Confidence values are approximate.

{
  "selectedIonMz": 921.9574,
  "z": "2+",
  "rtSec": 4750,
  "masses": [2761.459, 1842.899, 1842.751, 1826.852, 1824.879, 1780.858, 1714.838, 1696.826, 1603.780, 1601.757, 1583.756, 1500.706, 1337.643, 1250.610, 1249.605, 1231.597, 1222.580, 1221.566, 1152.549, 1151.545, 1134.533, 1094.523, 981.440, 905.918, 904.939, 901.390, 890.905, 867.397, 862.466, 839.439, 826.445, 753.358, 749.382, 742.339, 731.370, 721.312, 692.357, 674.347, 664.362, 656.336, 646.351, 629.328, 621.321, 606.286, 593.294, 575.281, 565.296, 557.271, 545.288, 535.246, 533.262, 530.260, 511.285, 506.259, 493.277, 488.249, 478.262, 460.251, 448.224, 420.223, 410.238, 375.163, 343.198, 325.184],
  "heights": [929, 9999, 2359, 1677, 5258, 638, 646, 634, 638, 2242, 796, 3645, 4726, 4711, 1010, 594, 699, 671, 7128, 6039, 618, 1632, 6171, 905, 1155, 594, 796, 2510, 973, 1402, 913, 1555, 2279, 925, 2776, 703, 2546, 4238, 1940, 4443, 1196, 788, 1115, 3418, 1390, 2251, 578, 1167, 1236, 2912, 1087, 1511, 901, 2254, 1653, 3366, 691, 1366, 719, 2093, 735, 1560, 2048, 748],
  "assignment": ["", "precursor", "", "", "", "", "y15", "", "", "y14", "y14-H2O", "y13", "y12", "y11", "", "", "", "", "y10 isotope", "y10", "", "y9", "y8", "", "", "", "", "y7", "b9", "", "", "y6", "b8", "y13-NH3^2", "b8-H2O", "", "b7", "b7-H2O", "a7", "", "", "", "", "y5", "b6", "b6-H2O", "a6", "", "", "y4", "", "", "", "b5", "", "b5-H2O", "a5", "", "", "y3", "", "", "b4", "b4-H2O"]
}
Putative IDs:
* AGLTYSVGINNFADWSK (confident)
Calculated mass: 1841.8948 Da
Matched intensity: 68%
Bond coverage: 13 of 16
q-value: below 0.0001
Residues whose order the peaks leave open: A1-G2, W15-K17

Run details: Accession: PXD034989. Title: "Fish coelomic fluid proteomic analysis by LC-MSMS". Protease used: trypsin. Instrument for these spectra: timsTOF Pro.